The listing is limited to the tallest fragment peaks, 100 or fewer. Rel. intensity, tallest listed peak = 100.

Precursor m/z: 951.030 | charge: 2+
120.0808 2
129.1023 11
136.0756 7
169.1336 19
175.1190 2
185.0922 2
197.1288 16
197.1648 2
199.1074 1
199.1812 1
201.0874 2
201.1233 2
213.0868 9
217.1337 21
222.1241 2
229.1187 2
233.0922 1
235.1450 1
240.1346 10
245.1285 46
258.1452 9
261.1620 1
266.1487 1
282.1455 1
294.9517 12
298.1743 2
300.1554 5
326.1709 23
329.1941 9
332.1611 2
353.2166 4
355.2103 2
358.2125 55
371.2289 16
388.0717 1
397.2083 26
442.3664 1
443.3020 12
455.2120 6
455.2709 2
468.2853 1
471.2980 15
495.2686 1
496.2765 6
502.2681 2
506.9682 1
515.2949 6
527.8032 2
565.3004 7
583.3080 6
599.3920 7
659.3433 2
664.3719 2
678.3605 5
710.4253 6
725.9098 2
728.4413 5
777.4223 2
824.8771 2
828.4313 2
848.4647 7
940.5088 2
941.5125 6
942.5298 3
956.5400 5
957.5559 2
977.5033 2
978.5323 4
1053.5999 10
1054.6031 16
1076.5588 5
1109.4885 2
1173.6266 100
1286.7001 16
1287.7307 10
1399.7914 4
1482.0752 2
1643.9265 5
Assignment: EKPFLLPVEAVYSVPGR (0.99)
PTMs: none | Matched intensity: 56% | Bonds covered: 12 of 16 | From protein: Elongation factor Tu, mitochondrial (TUFM, P49411) | Location: 258-274 | Taxon: Homo sapiens | Precursor neutral mass: 1900.045 Da | Residues the ladder does not order: E1-K2, P3-F4, S13-V14, P15-G16
Peak identities:
175.1190	y1
329.1941	y3
515.2949	y5
678.3605	y6
777.4223	y7
848.4647	y8
977.5033	y9
1076.5588	y10
1173.6266	y11
1286.7001	y12
1399.7914	y13
1643.9265	y15
258.1452	b2
502.2681	b4
728.4413	b6
1053.5999	b9
240.1346	b2-18
710.4253	b6-18
942.5298	prec-17^2
282.1455	int(VEA-18)
300.1554	int(VEA)
326.1709	int(PVE)
358.2125	int(PFL)
397.2083	int(PVEA)
471.2980	int(PFLL)
496.2765	int(PVEAV)
659.3433	int(PVEAVY)
120.0808	imm(F)
136.0756	imm(Y)

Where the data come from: The sample derives from Homo sapiens. Fragmentation was carried out by HCD.